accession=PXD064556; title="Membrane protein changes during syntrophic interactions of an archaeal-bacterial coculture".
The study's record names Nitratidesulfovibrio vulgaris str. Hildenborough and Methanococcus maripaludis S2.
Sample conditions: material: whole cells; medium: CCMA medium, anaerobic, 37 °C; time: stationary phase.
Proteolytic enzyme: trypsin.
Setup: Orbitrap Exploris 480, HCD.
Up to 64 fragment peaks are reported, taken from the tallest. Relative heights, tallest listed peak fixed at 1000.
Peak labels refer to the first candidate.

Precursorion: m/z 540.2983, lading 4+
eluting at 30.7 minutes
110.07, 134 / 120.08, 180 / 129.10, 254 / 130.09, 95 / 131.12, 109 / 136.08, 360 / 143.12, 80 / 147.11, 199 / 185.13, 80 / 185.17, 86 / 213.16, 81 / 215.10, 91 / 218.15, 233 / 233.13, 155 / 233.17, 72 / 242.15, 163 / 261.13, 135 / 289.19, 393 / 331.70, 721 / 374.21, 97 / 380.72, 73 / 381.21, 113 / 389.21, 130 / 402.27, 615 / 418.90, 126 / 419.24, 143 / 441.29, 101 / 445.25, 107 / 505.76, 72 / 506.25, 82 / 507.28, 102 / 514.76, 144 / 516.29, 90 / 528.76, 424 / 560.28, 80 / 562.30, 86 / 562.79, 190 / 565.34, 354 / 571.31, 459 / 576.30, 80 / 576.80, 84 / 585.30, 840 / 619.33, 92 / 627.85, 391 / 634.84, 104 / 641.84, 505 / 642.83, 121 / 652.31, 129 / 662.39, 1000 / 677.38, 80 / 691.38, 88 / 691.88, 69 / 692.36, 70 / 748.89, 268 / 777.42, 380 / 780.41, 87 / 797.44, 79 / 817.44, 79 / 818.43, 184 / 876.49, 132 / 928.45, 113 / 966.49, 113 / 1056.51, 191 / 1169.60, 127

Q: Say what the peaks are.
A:
- y1, 147.11
- y2, 218.15
- y3, 289.19
- y4, 402.27
- y5, 565.34
- y6, 662.39
- y6 2+, 331.70
- y7, 777.42
- y7 2+, 389.21
- y8, 876.49
- b2, 242.15
- b6, 652.31
- b7, 780.41
- b9, 1056.51
- b9 2+, 528.76
- b10, 1169.60
- b10 2+, 585.30
- b11 2+, 641.84
- b12 2+, 691.38
- b13 2+, 748.89
- y1-H2O, 129.10
- y1-NH3, 130.09
- b10-H2O 2+, 576.30
- internal LA, 185.13
- internal LV-CO, 185.17
- internal LV, 213.16
- internal VD, 215.10
- internal PY-CO, 233.13
- internal PY, 261.13
- internal PYL, 374.21
- internal PYLA, 445.25
- internal PYLAA, 516.29
- immonium H, 110.07
- immonium F, 120.08
- immonium Y, 136.08
- b10-H2O 2+ isotope, 576.80

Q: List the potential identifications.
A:
  LQSHGEKFEILVDPYLAAK [0.99]

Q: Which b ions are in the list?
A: b2, b6, b7, b9, b10, b11, b12 and b13.

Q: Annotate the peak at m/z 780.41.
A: mz=780.41; ion=b7; description=the first 7 residues (LQSHGEK), charge 1+

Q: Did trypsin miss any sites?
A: 1, located after K7.

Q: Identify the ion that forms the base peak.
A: The peak at m/z 662.39 comes from y6, that is, the last 6 residues (PYLAAK), charge 1+.